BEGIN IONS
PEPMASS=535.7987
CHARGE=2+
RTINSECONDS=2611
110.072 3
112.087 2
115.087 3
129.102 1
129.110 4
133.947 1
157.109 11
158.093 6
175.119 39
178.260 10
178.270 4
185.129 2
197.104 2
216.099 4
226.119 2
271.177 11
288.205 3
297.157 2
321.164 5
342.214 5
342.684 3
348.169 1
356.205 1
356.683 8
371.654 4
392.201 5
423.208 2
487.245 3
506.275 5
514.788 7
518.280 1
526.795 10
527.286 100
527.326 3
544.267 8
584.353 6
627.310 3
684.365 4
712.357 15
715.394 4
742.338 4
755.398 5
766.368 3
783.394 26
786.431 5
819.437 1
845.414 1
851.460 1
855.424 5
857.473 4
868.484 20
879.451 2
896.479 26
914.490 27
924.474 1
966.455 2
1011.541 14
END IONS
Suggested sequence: RGAAMGPAALR
Est. probability: 99%
PTMs: none; Molecular formula: C44H79N17O12S; Explained intensity: 82%; Backbone bonds with an ion: 10 of 10; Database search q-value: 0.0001; Source protein: Arginase (argI, Q2K3I8); Protein positions: 22-32; Organism: Rhizobium etli; Neutral mass: 1069.583 Da
Annotated peaks: 112.087 is R-NH3 immonium, 157.109 is y1-H2O+, 158.093 is y1-NH3+, 175.119 is y1+, 185.129 is internal AL, 197.104 is b2-NH3+, 226.119 is internal GPA, 271.177 is y2-NH3+, 288.205 is y2+, 297.157 is internal GPAA, 321.164 is b7++, 342.214 is y3-NH3+, 348.169 is b8-NH3++, 356.205 is b4+, 356.683 is b8++, 392.201 is b9++, 487.245 is b5+, 526.795 is precursor-H2O++, 527.286 is precursor-NH3++, 527.326 is y5+, 544.267 is b6+, 584.353 is y6+, 684.365 is a8+, 712.357 is b8+, 715.394 is y7+, 755.398 is a9+, 766.368 is b9-NH3+, 783.394 is b9+, 786.431 is y8+, 857.473 is y9+, 868.484 is a10+, 879.451 is b10-NH3+, 896.479 is b10+, 914.490 is y10+

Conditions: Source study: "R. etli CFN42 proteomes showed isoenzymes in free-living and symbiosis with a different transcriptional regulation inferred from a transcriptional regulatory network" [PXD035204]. Sampled organism(s): Rhizobium etli CFN 42. Sample conditions: strain: CFN42; material: free-living cells; setting: free-living culture; time: 6 h growth; medium: minimal medium with ammonium chloride and succinate. Peptides were generated by digestion with trypsin. For these measurements the instrument was LTQ and fragmentation was done by HCD.